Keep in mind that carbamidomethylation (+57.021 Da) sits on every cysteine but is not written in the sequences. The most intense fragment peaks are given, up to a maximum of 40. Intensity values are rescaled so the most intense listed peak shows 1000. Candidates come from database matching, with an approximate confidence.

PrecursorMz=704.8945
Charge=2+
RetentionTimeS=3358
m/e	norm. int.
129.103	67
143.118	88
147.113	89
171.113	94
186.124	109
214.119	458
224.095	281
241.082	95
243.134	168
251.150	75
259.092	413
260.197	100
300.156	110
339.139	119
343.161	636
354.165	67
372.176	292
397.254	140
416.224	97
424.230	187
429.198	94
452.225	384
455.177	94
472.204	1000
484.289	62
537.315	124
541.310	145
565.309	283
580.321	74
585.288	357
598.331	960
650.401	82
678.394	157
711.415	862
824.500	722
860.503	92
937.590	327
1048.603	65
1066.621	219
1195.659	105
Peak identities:
* 129.103 = y1-H2O
* 143.118 = internal IG-CO
* 147.113 = y1
* 171.113 = internal IG
* 186.124 = a2
* 214.119 = b2
* 241.082 = internal EE-H2O
* 243.134 = internal LE
* 251.150 = internal HL
* 259.092 = internal EE
* 260.197 = y2
* 339.139 = internal GGSH
* 343.161 = b3
* 354.165 = internal LEE-H2O
* 372.176 = internal LEE
* 397.254 = y3
* 472.204 = b4
* 484.289 = y4
* 541.310 = y5
* 580.321 = y6-H2O
* 585.288 = b5
* 598.331 = y6
* 711.415 = y7
* 824.500 = y8
* 937.590 = y9
* 1066.621 = y10
* 1195.659 = y11
Candidate: [+43.0058]-GLEELLIGGSHLK
Match probability: 90%
Molecular formula: C62H105N17O20
Calculated monoisotopic mass: 1407.7722 Da
Precursor error: +1.6 ppm
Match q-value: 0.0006
Source protein: Collagen alpha-1(VI) chain (Col6a1, Q04857)
Position in protein: 135-147
Residues the ladder does not order: G1-L2

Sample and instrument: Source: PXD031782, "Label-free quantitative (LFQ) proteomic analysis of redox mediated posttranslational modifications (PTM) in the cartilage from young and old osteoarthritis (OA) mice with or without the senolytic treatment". Origin (species): Mus musculus. The sample: strain: C57BL/6; material: knee joint cartilage; health: osteoarthritis (anterior cruciate ligament transection). Digest: trypsin. For these measurements the instrument was Q Exactive HF.